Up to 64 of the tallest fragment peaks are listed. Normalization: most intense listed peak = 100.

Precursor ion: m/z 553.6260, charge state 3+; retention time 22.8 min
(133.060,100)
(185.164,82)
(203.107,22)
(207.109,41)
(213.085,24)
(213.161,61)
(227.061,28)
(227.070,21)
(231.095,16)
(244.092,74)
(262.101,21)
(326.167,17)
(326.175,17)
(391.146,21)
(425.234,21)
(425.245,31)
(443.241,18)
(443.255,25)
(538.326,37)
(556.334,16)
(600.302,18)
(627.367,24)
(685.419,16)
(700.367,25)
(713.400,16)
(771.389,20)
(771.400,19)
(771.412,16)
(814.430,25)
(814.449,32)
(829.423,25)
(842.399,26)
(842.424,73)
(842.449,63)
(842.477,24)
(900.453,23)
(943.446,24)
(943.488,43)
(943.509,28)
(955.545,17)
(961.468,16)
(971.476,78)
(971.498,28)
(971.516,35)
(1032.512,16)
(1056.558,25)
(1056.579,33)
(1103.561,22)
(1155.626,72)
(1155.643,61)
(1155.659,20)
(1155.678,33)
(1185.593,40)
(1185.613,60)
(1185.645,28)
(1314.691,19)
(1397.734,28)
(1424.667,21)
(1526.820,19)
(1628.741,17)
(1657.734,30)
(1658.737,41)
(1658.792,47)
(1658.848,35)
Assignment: LVETIAATAREIEEN
Conf.: secure
Other candidates: nothing close
Elemental formula: C70H119N19O27
Bonds covered: 9 of 14
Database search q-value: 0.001
Precursor neutral mass: 1657.856 Da
Order not shown by the fragments: L1-V2, E3-T4, T8-E11
Labelled peaks:
- 133.060: y1
- 185.164: a2
- 244.092: y2-H2O
- 213.161: b2
- 1155.643: b11
- 538.326: b5-H2O
- 842.399: y7-H2O
- 443.255: b4
- 627.367: b6
- 943.446: y8-H2O
- 425.234: b4-H2O
- 262.101: y2
- 391.146: y3
- 1526.820: b14
- 600.302: y11-NH3++
- 556.334: b5
- 1032.512: y9
- 961.468: y8

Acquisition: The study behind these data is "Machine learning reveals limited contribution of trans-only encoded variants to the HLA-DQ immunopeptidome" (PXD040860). This sample is of Homo sapiens origin. Sample conditions: run type: fraction series; strain: IHW09090; material: HLA-homozygous B lymphoblastoid cells; medium: RPMI with 15% fetal bovine serum and sodium pyruvate; extract: HLA-DQ-bound peptides (SPVL3 antibody affinity eluate); fraction: RP-HPLC fraction 22. The analysis was done without digesting the sample with a protease. MS/MS acquired on TripleTOF 5600.